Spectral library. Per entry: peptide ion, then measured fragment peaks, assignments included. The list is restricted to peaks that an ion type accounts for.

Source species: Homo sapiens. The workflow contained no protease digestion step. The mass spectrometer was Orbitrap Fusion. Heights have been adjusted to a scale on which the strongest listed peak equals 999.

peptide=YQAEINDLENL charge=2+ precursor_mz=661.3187
102.055 ... 215 <immonium E>
132.102 ... 215 <y1>
136.076 ... 870 <immonium Y>
200.103 ... 52 <int(QA)>
201.087 ... 157 <int(AE)>
215.139 ... 134 <int(EI-28)>
226.083 ... 199 <int(EN-18)>
228.135 ... 117 <y2-18>
229.118 ... 629 <y2-17>
230.078 ... 185 <int(ND)>
243.134 ... 171 <int(EI)>
244.092 ... 95 <int(EN)>
246.145 ... 397 <y2>
275.102 ... 234 <b2-17>
292.130 ... 999 <b2>
314.171 ... 195 <int(AEI)>
329.146 ... 130 <int(QAE)>
343.161 ... 546 <int(IND)>
357.178 ... 118 <y3-18>
358.161 ... 121 <y3-17>
363.166 ... 556 <b3>
442.231 ... 84 <int(QAEI)>
472.203 ... 276 <int(EIND)>
475.183 ... 158 <b4-17>
492.209 ... 473 <b4>
587.283 ... 81 <b5-18>
605.293 ... 279 <b5>
702.316 ... 54 <b6-17>
719.335 ... 74 <b6>
817.342 ... 275 <b7-17>
834.364 ... 880 <b7>
930.417 ... 51 <b8-17>
947.445 ... 90 <b8>
ID confidence: firm

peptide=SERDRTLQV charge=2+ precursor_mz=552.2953
101.070 ... 215 <immonium Q>
118.087 ... 47 <y1>
189.087 ... 206 <a2>
217.083 ... 94 <b2>
228.135 ... 234 <y2-18>
229.119 ... 216 <y2-17>
246.146 ... 66 <y2>
322.660 ... 100 <b5^2>
364.670 ... 108 <b6-17^2>
373.183 ... 175 <b3>
429.725 ... 194 <b7^2>
488.210 ... 310 <b4>
493.756 ... 177 <b8^2>
543.293 ... 131 <p-18^2>
543.785 ... 54 <p-17^2>
599.353 ... 183 <y5-17>
616.378 ... 345 <y5>
627.288 ... 142 <b5-17>
728.333 ... 894 <b6-17>
731.409 ... 216 <y6>
830.451 ... 165 <a7>
841.418 ... 999 <b7-17>
858.444 ... 83 <b7>
870.481 ... 236 <y7-17>
887.505 ... 424 <y7>
969.475 ... 203 <b8-17>
ID confidence: firm

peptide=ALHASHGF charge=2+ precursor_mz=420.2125
110.071 ... 999 <immonium H>
120.081 ... 268 <immonium F>
157.134 ... 359 <a2>
166.086 ... 243 <y1>
181.108 ... 63 <int(HA-28)>
185.129 ... 17 <b2>
195.088 ... 96 <int(HG)>
197.103 ... 89 <int(SH-28)>
209.103 ... 216 <int(HA)>
223.108 ... 145 <y2>
225.098 ... 216 <int(SH)>
251.150 ... 75 <int(LH)>
278.125 ... 188 <int(HAS-18)>
296.136 ... 241 <int(HAS)>
304.177 ... 115 <b3-18>
309.161 ... 38 <b6^2>
322.188 ... 204 <b3>
353.157 ... 81 <int(ASHG)>
360.167 ... 316 <y3>
384.692 ... 20 <y7^2>
393.224 ... 20 <b4>
433.194 ... 330 <int(HASH)>
447.199 ... 103 <y4>
518.238 ... 233 <y5>
599.305 ... 26 <b6-18>
655.296 ... 488 <y6>
ID confidence: firm

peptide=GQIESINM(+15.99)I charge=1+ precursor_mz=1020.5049
186.087 ... 999 <b2>
215.139 ... 115 <y2-64>
271.177 ... 95 <a3>
279.138 ... 458 <y2>
299.172 ... 452 <b3>
312.156 ... 631 <int(IES-18)>
315.166 ... 198 <int(SIN)>
329.182 ... 265 <y3-64>
330.166 ... 120 <int(IES)>
393.180 ... 544 <y3>
428.214 ... 130 <b4>
462.202 ... 277 <int(SINM(+15.99))>
497.235 ... 270 <b5-18>
515.243 ... 137 <b5>
529.296 ... 109 <y5-64>
575.288 ... 86 <y5-18>
593.293 ... 76 <y5>
ID confidence: firm

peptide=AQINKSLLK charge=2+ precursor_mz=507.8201
129.102 ... 827 <y1-18>
130.086 ... 312 <y1-17>
147.113 ... 474 <y1>
172.108 ... 35 <a2>
183.077 ... 441 <b2-17>
200.103 ... 768 <b2>
242.188 ... 62 <y2-18>
243.146 ... 189 <int(NK)>
260.198 ... 232 <y2>
356.229 ... 74 <int(INK)>
443.264 ... 249 <int(INKS)>
460.316 ... 240 <y4>
463.301 ... 83 <y8-18^2>
463.791 ... 214 <y8-17^2>
588.411 ... 235 <y5>
642.362 ... 132 <b6>
702.453 ... 757 <y6>
815.535 ... 999 <y7>
ID confidence: firm

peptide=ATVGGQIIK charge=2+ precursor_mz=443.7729
101.071 ... 102 <immonium Q>
115.050 ... 28 <int(GG)>
130.086 ... 65 <y1-17>
145.098 ... 242 <a2>
147.113 ... 112 <y1>
155.082 ... 86 <b2-18>
157.097 ... 40 <int(VG)>
173.092 ... 167 <b2>
173.129 ... 342 <int(TV-28)>
183.113 ... 48 <int(TV-18)>
186.088 ... 69 <int(GQ)>
199.181 ... 20 <int(II-28)>
201.123 ... 41 <int(TV)>
227.176 ... 19 <int(II)>
242.186 ... 22 <y2-18>
243.109 ... 438 <int(GGQ)>
254.150 ... 47 <b3-18>
260.197 ... 158 <y2>
299.172 ... 48 <int(GQI)>
311.172 ... 71 <b4-18>
315.167 ... 28 <int(TVGG)>
342.177 ... 189 <int(VGGQ)>
356.193 ... 328 <int(GGQI)>
373.281 ... 101 <y3>
496.251 ... 19 <b6-18>
558.362 ... 104 <y5>
598.359 ... 16 <y6-17>
615.382 ... 999 <y6>
714.452 ... 432 <y7>
815.501 ... 25 <y8>
ID confidence: firm